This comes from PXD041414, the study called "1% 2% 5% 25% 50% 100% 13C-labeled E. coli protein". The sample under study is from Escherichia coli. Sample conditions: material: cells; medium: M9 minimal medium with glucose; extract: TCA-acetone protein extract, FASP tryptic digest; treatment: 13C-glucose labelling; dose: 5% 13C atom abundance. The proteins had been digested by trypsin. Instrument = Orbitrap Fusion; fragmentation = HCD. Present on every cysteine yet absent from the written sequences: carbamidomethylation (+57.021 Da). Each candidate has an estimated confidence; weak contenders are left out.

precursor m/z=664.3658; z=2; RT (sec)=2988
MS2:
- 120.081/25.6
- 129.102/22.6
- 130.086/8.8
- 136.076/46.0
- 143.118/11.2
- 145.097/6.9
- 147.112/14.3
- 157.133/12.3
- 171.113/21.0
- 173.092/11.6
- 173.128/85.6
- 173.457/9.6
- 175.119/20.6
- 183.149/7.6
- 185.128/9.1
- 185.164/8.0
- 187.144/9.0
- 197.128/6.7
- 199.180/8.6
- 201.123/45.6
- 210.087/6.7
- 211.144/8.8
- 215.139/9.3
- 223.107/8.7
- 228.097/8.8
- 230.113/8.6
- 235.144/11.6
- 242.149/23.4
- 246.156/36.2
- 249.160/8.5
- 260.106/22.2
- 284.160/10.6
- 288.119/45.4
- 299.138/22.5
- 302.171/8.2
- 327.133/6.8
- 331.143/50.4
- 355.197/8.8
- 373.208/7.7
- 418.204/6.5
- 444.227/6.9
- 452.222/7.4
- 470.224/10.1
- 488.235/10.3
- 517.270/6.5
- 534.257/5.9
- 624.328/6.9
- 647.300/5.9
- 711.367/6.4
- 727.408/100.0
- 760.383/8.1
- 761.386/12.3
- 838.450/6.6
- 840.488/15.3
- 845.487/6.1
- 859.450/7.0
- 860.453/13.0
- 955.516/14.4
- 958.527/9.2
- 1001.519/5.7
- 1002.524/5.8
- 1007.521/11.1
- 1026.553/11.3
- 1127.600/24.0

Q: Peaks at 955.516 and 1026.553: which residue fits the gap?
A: The separation is 71.037, consistent with alanine (A) at residue mass 71.037.

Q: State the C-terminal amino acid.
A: R, that is, arginine.

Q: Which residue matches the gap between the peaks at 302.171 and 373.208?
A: With a residue mass of 71.037, alanine (A) matches the gap of 71.037.

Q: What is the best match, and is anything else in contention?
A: TVTADIPIVGDAR [very high]

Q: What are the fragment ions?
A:
* 145.10 = internal TA-CO
* 173.09 = internal TA
* 173.13 = a2
* 175.12 = y1
* 183.15 = internal IP-CO
* 201.12 = b2
* 211.14 = internal IP
* 246.16 = y2
* 284.16 = b3-H2O
* 288.12 = internal TAD
* 302.17 = b3
* 355.20 = b4-H2O
* 373.21 = b4
* 418.20 = y4
* 470.22 = b5-H2O
* 488.24 = b5
* 517.27 = y5
* 727.41 = y7
* 840.49 = y8
* 955.52 = y9
* 1026.55 = y10
* 1127.60 = y11

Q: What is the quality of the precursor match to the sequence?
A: The m/z should be 664.3644 in theory, so the error is +2.0 ppm.

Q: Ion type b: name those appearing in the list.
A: b2, b3, b4 and b5.